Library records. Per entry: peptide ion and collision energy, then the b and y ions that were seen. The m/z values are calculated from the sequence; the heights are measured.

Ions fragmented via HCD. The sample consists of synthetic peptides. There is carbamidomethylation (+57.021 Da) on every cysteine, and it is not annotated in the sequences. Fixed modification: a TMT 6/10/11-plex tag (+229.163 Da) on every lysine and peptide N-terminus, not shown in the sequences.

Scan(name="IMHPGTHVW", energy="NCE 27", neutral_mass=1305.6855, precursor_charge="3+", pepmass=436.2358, mz_values=np.array([205.097,304.166,306.180,343.254,348.677,354.707,383.218,433.741,441.224,474.295,502.271,542.272,551.805,599.294,611.354,696.346,765.428,866.476,1003.534]), intensity_values=np.array([50,19,14,22,49,1,6,11,3,92,97,2,22,11,100,32,8,14,2]), assignment=["y1","y2","b3²⁺","b1","y6²⁺","b4²⁺","b5²⁺","b6²⁺","y3","b2","b7²⁺","y4","b8²⁺","y5","b3","y6","b5","b6","b7"])

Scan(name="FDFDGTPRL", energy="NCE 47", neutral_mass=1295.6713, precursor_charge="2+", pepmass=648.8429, mz_values=np.array([132.102,288.203,377.239,385.256,486.303,492.266,543.325,639.334,658.352,754.361,805.420,811.382,912.430,920.447]), intensity_values=np.array([2,5,31,28,2,100,52,18,2,44,8,22,3,2]), assignment=["y1","y2","b1","y3","y4","b2","y5","b3","y6","b4","y7","b5","b6","y8"])

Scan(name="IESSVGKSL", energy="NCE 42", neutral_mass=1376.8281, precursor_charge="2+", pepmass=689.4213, mz_values=np.array([219.134,343.254,472.297,559.329,576.392,580.358,623.874,633.413,646.361,732.482,745.429,802.451,906.546,1035.588]), intensity_values=np.array([2,100,85,37,20,25,12,74,61,19,30,20,28,37]), assignment=["y2","b1","b2","b3","y3","b7²⁺","b8²⁺","y4","b4","y5","b5","b6","y7","y8"])

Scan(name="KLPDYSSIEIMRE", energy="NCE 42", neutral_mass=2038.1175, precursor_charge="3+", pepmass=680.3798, mz_values=np.array([148.060,294.218,304.162,350.760,399.286,435.202,456.800,538.331,548.286,581.847,587.428,625.363,677.329,681.905,700.512,746.427,790.413,877.445,912.592,964.477,1127.540,1162.687,1242.567,1339.620,1452.704]), intensity_values=np.array([11,48,7,23,3,6,100,10,23,18,22,37,10,9,6,13,5,13,4,8,23,2,4,11,2]), assignment=["y1","b1²⁺","y2","b2²⁺","b3²⁺","y3","b4²⁺","b5²⁺","y4","b6²⁺","b1","b7²⁺","y5","b8²⁺","b2","b9²⁺","y6","y7","b4","y8","y9","b6","y10","y11","y12"])

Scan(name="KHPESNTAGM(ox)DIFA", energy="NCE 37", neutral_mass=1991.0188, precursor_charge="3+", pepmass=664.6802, mz_values=np.array([237.123,294.218,362.747,411.274,475.795,519.311,576.332,587.428,626.856,662.375,690.885,724.487,764.403,821.917,950.582,1151.657]), intensity_values=np.array([52,4,26,1,35,12,56,27,64,60,100,30,9,63,3,3]), assignment=["y2","b1²⁺","b2²⁺","b3²⁺","b4²⁺","b5²⁺","b6²⁺","b1","b7²⁺","b8²⁺","b9²⁺","b2","b10²⁺","b11²⁺","b4","b6"])

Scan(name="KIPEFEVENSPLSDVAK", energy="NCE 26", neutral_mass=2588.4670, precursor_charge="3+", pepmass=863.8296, mz_values=np.array([294.218,350.760,376.276,447.313,463.807,479.792,523.308,537.342,546.381,580.330,587.428,601.863,644.851,651.397,661.408,694.385,700.512,715.918,748.440,772.940,816.456,832.441,861.524,921.524,926.608,945.488,958.577,965.040,1022.554,1045.609,1072.088,1107.607,1159.652,1202.719,1288.695,1301.787,1387.763,1430.830,1544.872,1631.905]), intensity_values=np.array([1,7,14,27,8,37,9,5,19,2,3,27,1,32,16,1,8,48,27,46,100,1,7,16,2,2,58,7,15,11,8,4,10,4,7,4,2,4,3,6]), assignment=["b1²⁺","b2²⁺","y1","y2","b4²⁺","y7²⁺","y8²⁺","b5²⁺","y3","y9²⁺","b1","b6²⁺","y10²⁺","b7²⁺","y4","y11²⁺","b2","b8²⁺","y5","b9²⁺","b10²⁺","y13²⁺","y6","b12²⁺","b4","y15²⁺","y7","b13²⁺","b14²⁺","y8","b15²⁺","b16²⁺","y9","b6","y10","b7","y11","b8","b9","b10"])

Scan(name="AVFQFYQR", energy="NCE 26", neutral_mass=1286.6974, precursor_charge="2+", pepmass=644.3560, mz_values=np.array([175.119,301.207,303.178,400.276,466.241,547.344,613.309]), intensity_values=np.array([100,72,10,60,12,39,14]), assignment=["y1","b1","y2","b2","y3","b3","y4"])

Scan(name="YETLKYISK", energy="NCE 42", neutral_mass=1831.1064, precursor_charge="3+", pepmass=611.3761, mz_values=np.array([376.276,393.234,463.308,522.276,547.337,548.860,576.392,605.402,623.324,628.868,655.926,685.410,720.447,736.408,739.455]), intensity_values=np.array([100,27,72,50,53,12,39,12,34,38,17,16,19,24,39]), assignment=["y1","b1","y2","b2","b5²⁺","y5²⁺","y3","y6²⁺","b3","b6²⁺","y7²⁺","b7²⁺","y8²⁺","b4","y4"])

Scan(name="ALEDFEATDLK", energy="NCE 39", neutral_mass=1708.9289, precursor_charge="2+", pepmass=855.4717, mz_values=np.array([301.207,376.276,414.291,489.360,543.334,604.387,658.361,705.434,776.472,805.429,905.514,934.472,1005.509,1052.583,1106.557,1167.609,1221.584,1296.652,1334.668,1409.736]), intensity_values=np.array([75,54,37,100,29,15,82,14,17,14,7,23,10,13,4,5,18,3,2,2]), assignment=["b1","y1","b2","y2","b3","y3","b4","y4","y5","b5","y6","b6","b7","y7","b8","y8","b9","y9","b10","y10"])

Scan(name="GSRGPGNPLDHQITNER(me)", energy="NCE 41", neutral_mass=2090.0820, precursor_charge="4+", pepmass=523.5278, mz_values=np.array([189.135,265.666,287.192,318.177,371.214,374.224,428.235,432.220,439.900,456.238,476.762,482.586,533.268,590.817,646.352,659.347,704.352,741.421,774.410,855.463,911.469,1026.496,1180.627]), intensity_values=np.array([35,3,1,3,13,1,92,6,8,2,14,6,25,100,32,9,12,2,21,3,2,3,4]), assignment=["y1","b3²⁺","b1","y2","b6²⁺","b2","b7²⁺","y3","b11³⁺","y7²⁺","b8²⁺","b12³⁺","y4","b10²⁺","y5","b11²⁺","y12²⁺","b6","y6","b7","y7","y8","b10"])

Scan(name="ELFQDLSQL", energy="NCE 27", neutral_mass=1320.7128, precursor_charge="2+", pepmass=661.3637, mz_values=np.array([132.102,260.160,347.193,359.213,472.297,619.365,747.424,862.451,975.535,1062.567,1190.625]), intensity_values=np.array([2,25,18,2,12,25,25,100,68,43,5]), assignment=["y1","y2","y3","b1","b2","b3","b4","b5","b6","b7","b8"])

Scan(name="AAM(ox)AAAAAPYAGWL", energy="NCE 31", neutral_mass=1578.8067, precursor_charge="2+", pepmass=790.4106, mz_values=np.array([132.102,301.207,318.181,372.244,375.203,446.240,519.280,590.317,661.354,706.356,732.391,803.428,874.465,1134.582,1205.619,1262.640]), intensity_values=np.array([2,3,11,1,2,2,3,5,10,12,17,41,100,4,5,16]), assignment=["y1","b1","y2","b2","y3","y4","b3","b4","b5","y6","b6","b7","b8","b10","b11","b12"])

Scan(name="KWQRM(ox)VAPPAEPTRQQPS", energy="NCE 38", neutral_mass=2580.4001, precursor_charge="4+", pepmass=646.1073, mz_values=np.array([106.050,203.103,294.218,353.227,387.257,402.239,407.214,451.287,458.941,491.292,523.643,529.337,547.322,587.428,590.336,602.855,604.307,615.321,652.389,687.908,708.403,716.369,736.434,793.776,813.421,820.479,885.000,942.464,1013.501,1110.554,1207.607]), intensity_values=np.array([5,63,3,7,4,9,15,3,45,44,6,7,15,4,11,3,8,8,12,34,5,12,6,6,100,6,7,11,12,17,5]), assignment=["y1","y2","b1²⁺","b4³⁺","b2²⁺","b5³⁺","y7²⁺","b3²⁺","b7³⁺","b8³⁺","b9³⁺","b4²⁺","b10³⁺","b1","b11³⁺","b5²⁺","y11²⁺","y5","b6²⁺","b7²⁺","b14³⁺","y6","b8²⁺","b16³⁺","y7","b10²⁺","b11²⁺","y8","y9","y10","y11"])

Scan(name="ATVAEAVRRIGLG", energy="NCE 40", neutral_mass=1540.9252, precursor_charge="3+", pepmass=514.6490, mz_values=np.array([189.123,246.145,301.207,336.219,385.753,402.255,421.272,501.323,514.309,521.312,570.846,572.361,621.370,701.403,772.440,841.537,871.509]), intensity_values=np.array([12,4,20,6,6,64,93,100,37,4,13,79,22,58,18,6,3]), assignment=["y2","y3","b1","y6²⁺","y7²⁺","b2","y8²⁺","b3","b8²⁺","y10²⁺","y11²⁺","b4","y12²⁺","b5","b6","y8","b7"])